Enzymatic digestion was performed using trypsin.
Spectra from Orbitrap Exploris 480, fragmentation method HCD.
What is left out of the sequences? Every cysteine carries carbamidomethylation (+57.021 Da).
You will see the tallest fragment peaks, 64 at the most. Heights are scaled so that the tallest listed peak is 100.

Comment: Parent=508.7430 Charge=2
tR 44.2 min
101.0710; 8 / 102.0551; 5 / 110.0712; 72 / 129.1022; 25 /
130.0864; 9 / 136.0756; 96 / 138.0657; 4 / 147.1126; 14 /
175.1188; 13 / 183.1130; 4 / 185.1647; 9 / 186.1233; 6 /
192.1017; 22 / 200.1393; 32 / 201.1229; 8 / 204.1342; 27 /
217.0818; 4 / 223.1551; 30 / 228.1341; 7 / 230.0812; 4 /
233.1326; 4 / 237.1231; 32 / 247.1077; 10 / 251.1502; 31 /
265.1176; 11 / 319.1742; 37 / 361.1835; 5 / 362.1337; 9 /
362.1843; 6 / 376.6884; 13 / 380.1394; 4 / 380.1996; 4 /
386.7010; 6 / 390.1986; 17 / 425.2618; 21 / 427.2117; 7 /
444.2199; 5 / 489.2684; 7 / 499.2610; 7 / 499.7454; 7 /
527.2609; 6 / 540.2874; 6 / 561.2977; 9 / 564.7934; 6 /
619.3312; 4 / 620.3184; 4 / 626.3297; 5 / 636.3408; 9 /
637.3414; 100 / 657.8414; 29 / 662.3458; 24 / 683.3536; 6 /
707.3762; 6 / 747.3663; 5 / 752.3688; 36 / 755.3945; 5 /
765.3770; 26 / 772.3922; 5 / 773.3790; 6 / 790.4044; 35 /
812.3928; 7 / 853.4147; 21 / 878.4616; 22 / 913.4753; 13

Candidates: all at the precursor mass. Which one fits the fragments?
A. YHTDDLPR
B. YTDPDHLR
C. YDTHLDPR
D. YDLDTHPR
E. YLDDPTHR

B, YTDPDHLR. b and y ions matched in the spectrum: 3 for A, 10 for B, 6 for C, 3 for D and 3 for E.

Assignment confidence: very high, 99%
Fragment matches:
110.07	imm H
136.08	imm Y
175.12	y1
217.08	int. TD
223.16	int. HL-CO
237.12	a2
247.11	b2-H2O
251.15	int. HL
265.12	b2
319.17	y5++
362.13	b3-H2O
376.69	y6++
425.26	y3
427.21	y7++
540.29	y4
619.33	y5-H2O
620.32	y5-NH3
637.34	y5
752.37	y6
853.41	y7